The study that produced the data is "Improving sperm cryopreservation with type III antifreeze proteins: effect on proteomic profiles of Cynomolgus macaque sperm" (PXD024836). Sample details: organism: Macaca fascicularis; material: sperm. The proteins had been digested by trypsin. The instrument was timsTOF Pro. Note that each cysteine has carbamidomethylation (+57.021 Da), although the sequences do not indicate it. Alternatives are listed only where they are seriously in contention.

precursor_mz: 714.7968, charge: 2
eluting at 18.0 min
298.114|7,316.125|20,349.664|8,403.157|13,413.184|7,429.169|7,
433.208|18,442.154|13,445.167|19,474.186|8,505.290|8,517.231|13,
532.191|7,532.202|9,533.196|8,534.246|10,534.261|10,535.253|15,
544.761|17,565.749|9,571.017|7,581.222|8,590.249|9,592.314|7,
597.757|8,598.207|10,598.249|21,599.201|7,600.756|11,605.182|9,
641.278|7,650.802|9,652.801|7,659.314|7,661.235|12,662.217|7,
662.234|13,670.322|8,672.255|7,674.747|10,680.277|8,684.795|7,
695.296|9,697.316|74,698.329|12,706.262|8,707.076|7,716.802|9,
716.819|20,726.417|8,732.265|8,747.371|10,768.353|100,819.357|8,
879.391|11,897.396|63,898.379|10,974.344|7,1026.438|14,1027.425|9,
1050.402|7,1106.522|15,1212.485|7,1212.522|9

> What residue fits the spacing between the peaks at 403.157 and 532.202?
For a gap of 129.045, the match is glutamate (E), with residue mass 129.043.

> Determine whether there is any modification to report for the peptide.
No modification to report.

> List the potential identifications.
SEWEEAYTNSGR
Reliability: very strong, 99%

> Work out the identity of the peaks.
768.353 -> y7, 697.316 -> y6, 897.396 -> y8, 598.249 -> y10-NH3²⁺, 316.125 -> internal-EW, 445.167 -> internal-EWE, 433.208 -> y4, 1026.438 -> y9, 403.157 -> b3, 517.231 -> y5-NH3, 661.235 -> b5, 879.391 -> y8-H2O, 534.261 -> y5, 1212.522 -> y10, 532.202 -> b4, 732.265 -> b6, 597.757 -> y10-H2O²⁺, 298.114 -> internal-EW-H2O

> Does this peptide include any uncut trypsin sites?
There are none.

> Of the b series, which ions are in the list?
b3, b4, b5 and b6.